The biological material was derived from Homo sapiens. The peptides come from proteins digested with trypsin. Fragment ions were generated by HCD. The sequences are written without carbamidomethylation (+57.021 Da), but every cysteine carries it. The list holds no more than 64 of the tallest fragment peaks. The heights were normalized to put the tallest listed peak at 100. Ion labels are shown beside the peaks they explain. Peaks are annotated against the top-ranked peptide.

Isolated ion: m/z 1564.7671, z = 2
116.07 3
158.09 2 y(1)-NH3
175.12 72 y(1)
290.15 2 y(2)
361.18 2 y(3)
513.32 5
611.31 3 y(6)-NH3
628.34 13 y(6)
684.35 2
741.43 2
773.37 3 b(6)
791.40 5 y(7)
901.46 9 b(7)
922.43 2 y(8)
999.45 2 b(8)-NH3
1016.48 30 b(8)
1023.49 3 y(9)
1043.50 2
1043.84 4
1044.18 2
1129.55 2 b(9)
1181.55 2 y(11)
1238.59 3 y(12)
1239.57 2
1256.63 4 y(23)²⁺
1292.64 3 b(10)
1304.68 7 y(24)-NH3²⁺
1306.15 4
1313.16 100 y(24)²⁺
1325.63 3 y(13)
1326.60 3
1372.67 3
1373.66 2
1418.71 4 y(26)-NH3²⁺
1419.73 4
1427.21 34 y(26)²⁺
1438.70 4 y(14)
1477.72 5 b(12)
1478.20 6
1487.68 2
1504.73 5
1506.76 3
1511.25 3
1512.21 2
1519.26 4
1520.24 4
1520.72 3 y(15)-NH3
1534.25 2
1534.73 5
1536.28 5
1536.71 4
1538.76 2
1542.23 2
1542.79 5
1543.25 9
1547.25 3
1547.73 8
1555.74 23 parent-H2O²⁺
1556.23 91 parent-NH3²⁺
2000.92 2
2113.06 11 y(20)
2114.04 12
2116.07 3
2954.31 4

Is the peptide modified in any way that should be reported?
No modification to report.

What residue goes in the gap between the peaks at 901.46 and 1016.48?
The spacing of 115.02 matches aspartate (D), whose residue mass is 115.03.

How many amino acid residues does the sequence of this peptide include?
28 residues long.

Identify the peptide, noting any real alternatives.
CDIDIRKDLYANNVLSGGTTMYPGIADR - 0.99

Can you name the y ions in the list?
y1, y2, y3, y6, y7, y8, y9, y11, y12, y13, y14, y20, y23, y24 and y26.

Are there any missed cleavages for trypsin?
Cleavage was missed after R6 and K7, for a total of 2.